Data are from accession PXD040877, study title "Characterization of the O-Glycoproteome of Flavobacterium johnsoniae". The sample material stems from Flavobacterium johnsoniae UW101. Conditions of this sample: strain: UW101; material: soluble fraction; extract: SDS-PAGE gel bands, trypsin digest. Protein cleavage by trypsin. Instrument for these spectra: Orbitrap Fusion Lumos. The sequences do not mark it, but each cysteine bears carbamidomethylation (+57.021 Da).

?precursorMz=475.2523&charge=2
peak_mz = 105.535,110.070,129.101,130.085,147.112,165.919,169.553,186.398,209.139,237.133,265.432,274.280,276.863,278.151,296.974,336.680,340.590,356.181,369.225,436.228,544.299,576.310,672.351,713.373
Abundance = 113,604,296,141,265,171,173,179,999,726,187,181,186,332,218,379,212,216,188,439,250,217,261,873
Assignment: HVHGIQMK - 0.99
Modified residues: none | Chemical formula: C41H68N14O10S | Error: -6.6 ppm | Matched intensity: 77% | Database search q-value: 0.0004 | Protein: Polygalacturonase-like protein Glycoside hydrolase family 28 (Fjoh_3115, A5FF90) | Location: 433-440 | Species: Flavobacterium johnsoniae
Explained peaks: 110.070: H immonium; 129.101: y1-H2O; 130.085: y1-NH3; 147.112: y1; 209.139: a2; 237.133: b2; 278.151: y2; 336.680: b6++; 356.181: b3-H2O; 436.228: int HGIQ; 544.299: b5; 576.310: y5; 672.351: b6; 713.373: y6